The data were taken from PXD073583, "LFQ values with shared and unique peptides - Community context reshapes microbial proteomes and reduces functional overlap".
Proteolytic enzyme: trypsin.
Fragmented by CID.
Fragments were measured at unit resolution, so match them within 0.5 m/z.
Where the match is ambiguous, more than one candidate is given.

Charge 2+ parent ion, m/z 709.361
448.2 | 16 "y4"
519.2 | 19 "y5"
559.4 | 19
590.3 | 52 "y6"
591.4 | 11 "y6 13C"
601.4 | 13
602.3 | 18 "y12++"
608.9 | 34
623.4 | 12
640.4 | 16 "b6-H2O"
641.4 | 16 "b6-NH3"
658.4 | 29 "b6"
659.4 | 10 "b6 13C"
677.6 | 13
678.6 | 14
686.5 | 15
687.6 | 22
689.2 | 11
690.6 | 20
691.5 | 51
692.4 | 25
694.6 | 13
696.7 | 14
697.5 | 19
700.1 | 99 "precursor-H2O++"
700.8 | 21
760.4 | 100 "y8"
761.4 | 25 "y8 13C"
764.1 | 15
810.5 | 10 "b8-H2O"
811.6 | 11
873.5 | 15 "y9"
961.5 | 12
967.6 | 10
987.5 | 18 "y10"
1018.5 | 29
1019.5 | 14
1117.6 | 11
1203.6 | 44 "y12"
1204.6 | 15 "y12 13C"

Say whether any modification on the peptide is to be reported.
Nope.

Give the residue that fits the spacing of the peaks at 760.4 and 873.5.
The gap is 113.1, which matches leucine or isoleucine (L/I), residue mass 113.1.

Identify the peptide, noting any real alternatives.
TLSENIGIAAGDEK
Confidence: 99%

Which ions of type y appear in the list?
y4, y5, y6, y8, y9, y10 and y12.

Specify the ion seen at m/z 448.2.
The identity of the m/z 448.2 peak is y4: the last 4 residues (GDEK), charge 1+.